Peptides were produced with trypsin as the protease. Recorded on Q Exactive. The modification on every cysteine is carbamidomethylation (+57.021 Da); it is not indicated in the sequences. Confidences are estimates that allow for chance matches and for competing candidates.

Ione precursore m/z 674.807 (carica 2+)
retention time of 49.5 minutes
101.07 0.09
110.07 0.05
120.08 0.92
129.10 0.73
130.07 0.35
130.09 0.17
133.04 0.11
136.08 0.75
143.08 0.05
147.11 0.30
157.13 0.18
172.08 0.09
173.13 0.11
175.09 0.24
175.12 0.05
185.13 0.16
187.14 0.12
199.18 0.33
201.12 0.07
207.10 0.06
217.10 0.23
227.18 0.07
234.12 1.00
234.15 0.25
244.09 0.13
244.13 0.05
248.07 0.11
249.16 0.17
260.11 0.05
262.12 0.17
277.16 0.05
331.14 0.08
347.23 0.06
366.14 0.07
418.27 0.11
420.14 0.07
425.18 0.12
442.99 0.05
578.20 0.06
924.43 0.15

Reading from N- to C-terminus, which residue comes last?
Lysine [K].

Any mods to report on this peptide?
The answer is no.

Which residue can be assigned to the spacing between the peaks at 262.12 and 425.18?
The step is 163.06; tyrosine (Y) has residue mass 163.06 and matches it.

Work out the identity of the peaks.
101.07 Imm-Q, 120.08 Imm-F, 129.10 y(1)-H2O+, 130.09 y(1)-NH3+, 133.04 Imm-C(cam), 136.08 Imm-Y, 147.11 y(1)+, 157.13 internal AI-CO, 173.13 internal IS-CO, 185.13 internal AI, 201.12 internal IS, 234.12 a(2)+, 234.15 y(2)+, 248.07 internal SC, 260.11 internal MQ, 262.12 b(2)+, 331.14 internal MQA, 347.23 y(3)+, 418.27 y(4)+, 420.14 internal CMQ, 425.18 b(3)+, 924.43 y(8)+

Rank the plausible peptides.
NFYSCMQAISK
Certainty: secure

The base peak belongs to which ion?
m/z 234.12: a(2)+, the first 2 residues (NF), charge 1+, minus CO.